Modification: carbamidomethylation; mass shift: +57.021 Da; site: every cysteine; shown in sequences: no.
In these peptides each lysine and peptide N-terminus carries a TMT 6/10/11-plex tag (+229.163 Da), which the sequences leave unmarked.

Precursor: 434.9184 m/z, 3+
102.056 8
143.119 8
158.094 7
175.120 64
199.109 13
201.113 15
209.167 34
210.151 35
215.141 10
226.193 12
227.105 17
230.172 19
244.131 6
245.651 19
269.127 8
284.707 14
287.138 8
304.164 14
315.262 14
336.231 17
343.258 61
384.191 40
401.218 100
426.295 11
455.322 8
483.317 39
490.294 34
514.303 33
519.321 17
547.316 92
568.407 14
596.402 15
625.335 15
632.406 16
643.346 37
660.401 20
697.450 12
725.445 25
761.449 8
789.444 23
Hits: {"LM[+15.9949]GLEIPER": "99%"}
Theoretical neutral mass: 1301.7216 Da
Explained intensity: 79%
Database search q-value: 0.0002
Residues the ladder does not order: none
Peaks accounted for:
  175.120 y1
  304.164 y2
  401.218 y3
  201.113 y3²⁺
  514.303 y4
  643.346 y5
  343.258 b1
  490.294 b2
  547.316 b3
  660.401 b4
  789.444 b5
  158.094 y1-NH3
  287.138 y2-NH3
  384.191 y3-NH3
  625.335 y5-H2O
  426.295 b2-CH4SO
  483.317 b3-CH4SO
  596.402 b4-CH4SO
  725.445 b5-CH4SO
  315.262 a1
  519.321 a3
  632.406 a4
  761.449 a5
  199.109 internal PE-CO
  227.105 internal PE
  102.056 immonium E
  230.172 tag ion

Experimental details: Source species: Desulfitobacterium hafniense DCB-2. Sample details: strain: DCB-2; material: cells; extract: OFF-Gel peptide fraction; fraction: 02. The protein sample was treated with trypsin for digestion. MS/MS on Orbitrap Fusion Lumos, fragmentation by HCD.